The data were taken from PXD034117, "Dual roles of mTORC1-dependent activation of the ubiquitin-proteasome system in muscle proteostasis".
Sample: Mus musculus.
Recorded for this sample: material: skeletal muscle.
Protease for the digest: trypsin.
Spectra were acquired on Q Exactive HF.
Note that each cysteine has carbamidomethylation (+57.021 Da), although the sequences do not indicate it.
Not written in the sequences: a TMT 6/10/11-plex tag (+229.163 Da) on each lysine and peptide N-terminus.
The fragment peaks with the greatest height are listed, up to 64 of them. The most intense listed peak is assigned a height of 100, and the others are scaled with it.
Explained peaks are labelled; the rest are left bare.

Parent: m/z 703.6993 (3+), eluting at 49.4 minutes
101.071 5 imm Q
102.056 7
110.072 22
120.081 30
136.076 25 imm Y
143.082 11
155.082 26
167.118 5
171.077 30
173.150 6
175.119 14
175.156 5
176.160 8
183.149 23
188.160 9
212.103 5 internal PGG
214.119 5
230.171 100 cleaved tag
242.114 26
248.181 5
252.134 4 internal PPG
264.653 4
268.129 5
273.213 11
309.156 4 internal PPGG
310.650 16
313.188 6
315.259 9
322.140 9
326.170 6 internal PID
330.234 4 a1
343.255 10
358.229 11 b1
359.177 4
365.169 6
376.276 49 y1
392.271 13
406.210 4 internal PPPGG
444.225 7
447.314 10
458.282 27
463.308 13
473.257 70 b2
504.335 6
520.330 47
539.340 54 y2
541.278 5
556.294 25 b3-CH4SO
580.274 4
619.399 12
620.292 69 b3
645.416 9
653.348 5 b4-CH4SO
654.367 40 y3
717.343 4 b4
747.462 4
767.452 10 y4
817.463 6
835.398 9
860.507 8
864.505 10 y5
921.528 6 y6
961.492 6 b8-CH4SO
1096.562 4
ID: QDM(+15.99)PPPGGYGPIDYK [0.99]
Modified residues: oxidation on M3
Formula: C90[13C]8H147N19[15N]2O28S
Calculated mass: 2108.0654 Da
Precursor error: +5.0 ppm
Share of listed intensity explained: 51%
Organism: Mus musculus